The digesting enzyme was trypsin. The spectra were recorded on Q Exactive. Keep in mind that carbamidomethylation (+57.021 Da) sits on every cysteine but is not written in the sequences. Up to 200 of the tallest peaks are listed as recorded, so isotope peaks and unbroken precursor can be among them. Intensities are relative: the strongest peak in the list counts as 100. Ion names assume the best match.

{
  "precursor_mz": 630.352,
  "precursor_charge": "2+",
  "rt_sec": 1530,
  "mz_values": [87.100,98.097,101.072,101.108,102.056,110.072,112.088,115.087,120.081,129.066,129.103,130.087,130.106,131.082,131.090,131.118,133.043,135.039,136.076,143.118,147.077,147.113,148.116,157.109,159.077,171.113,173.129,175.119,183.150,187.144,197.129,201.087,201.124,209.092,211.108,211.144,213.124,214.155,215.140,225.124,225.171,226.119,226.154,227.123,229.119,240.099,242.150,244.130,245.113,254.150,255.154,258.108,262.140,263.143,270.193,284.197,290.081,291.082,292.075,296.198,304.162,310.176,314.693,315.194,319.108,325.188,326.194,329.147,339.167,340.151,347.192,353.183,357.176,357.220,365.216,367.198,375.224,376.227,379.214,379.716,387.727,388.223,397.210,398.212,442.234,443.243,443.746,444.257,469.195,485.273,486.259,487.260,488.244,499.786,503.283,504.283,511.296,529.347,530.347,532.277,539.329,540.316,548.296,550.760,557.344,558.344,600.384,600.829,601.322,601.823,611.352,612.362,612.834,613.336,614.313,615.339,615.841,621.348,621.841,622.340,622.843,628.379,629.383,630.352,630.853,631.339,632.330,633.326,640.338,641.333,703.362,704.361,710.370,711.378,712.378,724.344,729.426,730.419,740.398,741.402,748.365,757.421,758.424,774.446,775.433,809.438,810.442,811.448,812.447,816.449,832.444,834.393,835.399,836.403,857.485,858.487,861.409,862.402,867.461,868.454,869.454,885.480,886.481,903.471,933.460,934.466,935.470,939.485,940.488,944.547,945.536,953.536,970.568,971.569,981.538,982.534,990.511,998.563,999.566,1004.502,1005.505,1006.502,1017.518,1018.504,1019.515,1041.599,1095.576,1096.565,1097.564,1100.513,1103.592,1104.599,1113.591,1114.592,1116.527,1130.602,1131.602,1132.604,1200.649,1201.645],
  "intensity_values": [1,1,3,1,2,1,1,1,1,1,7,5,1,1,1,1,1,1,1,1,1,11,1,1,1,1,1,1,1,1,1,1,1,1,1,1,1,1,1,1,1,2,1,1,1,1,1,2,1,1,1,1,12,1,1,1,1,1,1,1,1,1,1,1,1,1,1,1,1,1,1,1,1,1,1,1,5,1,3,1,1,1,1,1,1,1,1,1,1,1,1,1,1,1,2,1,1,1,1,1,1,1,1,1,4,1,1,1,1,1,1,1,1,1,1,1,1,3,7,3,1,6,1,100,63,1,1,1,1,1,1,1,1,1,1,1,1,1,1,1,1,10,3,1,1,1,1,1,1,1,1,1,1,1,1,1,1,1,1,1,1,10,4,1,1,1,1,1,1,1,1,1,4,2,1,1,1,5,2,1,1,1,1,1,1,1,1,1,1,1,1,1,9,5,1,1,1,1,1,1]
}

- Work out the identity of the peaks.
    147.113 y1 +K
  262.140 y2 +D
  375.224 y3 +L
  503.283 y4 +Q
  632.330 y5 +E
  703.362 y6 +A
  816.449 y7 +I
  903.471 y8 +S
  990.511 y9 +S
  1103.592 y10 +L
  270.193 b2 +RL
  444.257 b4 +SS
  557.344 b5 +I
  628.379 b6 +A
  314.693 b6++
  757.421 b7 +E
  379.214 b7++
  885.480 b8 +Q
  443.243 b8++
  998.563 b9 +L
  499.786 b9++
  1113.591 b10 +D
  129.103 y1-H2O
  130.087 y1-NH3
  244.130 y2-H2O
  245.113 y2-NH3
  485.273 y4-H2O
  486.259 y4-NH3
  614.313 y5-H2O
  539.329 b5-H2O
  540.316 b5-NH3
  611.352 b6-NH3
  740.398 b7-NH3
  867.461 b8-H2O
  868.454 b8-NH3
  981.538 b9-NH3
  1095.576 b10-H2O
  1096.565 b10-NH3
  548.296 b10-H2O++
  529.347 a5
  600.384 a6
  729.426 a7
  857.485 a8
  970.568 a9
  621.348 parent-H2O++
  621.841 parent-NH3++
  630.352 parent++
  173.129 internal-LS-CO
  201.087 internal-AE
  201.124 internal-LS
  214.155 internal-QL-CO
  229.119 internal-LD
  240.099 internal-EQ-H2O
  242.150 internal-QL
  258.108 internal-EQ
  329.147 internal-AEQ
  357.176 internal-QLD
  442.234 internal-IAEQ
  101.072 imm Q
  101.108 imm K
  102.056 imm E
  112.088 imm R-NH3
  130.106 y1-H2O isotope
  131.090 y1-NH3 isotope
  148.116 y1 isotope
  263.143 y2 isotope
  315.194 b6++ isotope
  376.227 y3 isotope
  379.716 b7++ isotope
  443.746 b8++ isotope
  487.260 y4-NH3 isotope
  504.283 y4 isotope
  530.347 a5 isotope
  558.344 b5 isotope
  622.340 parent-NH3++ isotope
  622.843 parent-NH3++ 2nd isotope
  629.383 b6 isotope
  630.853 parent++ isotope
  633.326 y5 isotope
  704.361 y6 isotope
  730.419 a7 isotope
  741.402 b7-NH3 isotope
  758.424 b7 isotope
  858.487 a8 isotope
  869.454 b8-NH3 isotope
  886.481 b8 isotope
  971.569 a9 isotope
  982.534 b9-NH3 isotope
  999.566 b9 isotope
  1097.564 b10-NH3 isotope
  1104.599 y10 isotope
  1114.592 b10 isotope

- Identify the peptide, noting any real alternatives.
    RLSSIAEQLDK (firm)
Probable co-eluting peptide: SACEVAEISYK, 2+, precursor 628.79. Ions: b2 159.077, y2 310.176, b3 319.108, y3 397.210, y6 710.370, y7 809.438